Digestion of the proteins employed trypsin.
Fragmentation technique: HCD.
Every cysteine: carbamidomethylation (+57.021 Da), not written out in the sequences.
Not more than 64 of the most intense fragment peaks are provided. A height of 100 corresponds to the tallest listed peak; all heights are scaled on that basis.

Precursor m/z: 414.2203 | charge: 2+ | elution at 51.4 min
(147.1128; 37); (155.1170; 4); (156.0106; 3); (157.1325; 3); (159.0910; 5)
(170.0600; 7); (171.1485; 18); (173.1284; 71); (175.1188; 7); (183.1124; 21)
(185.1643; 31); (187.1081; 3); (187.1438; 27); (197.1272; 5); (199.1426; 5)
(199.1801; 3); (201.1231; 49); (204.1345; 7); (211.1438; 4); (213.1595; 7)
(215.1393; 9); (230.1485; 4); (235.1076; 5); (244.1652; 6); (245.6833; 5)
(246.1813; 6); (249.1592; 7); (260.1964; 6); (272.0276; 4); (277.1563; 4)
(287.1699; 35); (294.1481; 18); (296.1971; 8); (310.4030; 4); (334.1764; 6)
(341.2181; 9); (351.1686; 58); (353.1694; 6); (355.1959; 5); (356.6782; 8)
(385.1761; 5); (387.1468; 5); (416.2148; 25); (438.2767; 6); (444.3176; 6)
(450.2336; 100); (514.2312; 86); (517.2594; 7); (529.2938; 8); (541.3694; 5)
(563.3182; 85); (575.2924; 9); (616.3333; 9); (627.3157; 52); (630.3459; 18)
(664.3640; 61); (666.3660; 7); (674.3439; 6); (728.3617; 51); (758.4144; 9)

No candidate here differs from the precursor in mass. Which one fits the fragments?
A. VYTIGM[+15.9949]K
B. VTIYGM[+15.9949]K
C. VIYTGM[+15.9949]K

Option B. Matched b and y ion counts: 4 for A, 7 for B and 5 for C.

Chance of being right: 0.99
Ion assignments: y4-CH4SO (450.2336); y4 (514.2312); y5-CH4SO (563.3182); a2 (173.1284); y6-CH4SO (664.3640); y3 (351.1686); y5 (627.3157); y6 (728.3617); b2 (201.1231); y1 (147.1128); y3-CH4SO (287.1699); internal-TI-CO (187.1438); b2-H2O (183.1124); y2 (294.1481); internal-TI (215.1393); b3-H2O (296.1971); internal-IY-CO (249.1592); internal-IYG (334.1764); internal-TI-H2O (197.1272); internal-IY (277.1563); y2-CH4SO (230.1485)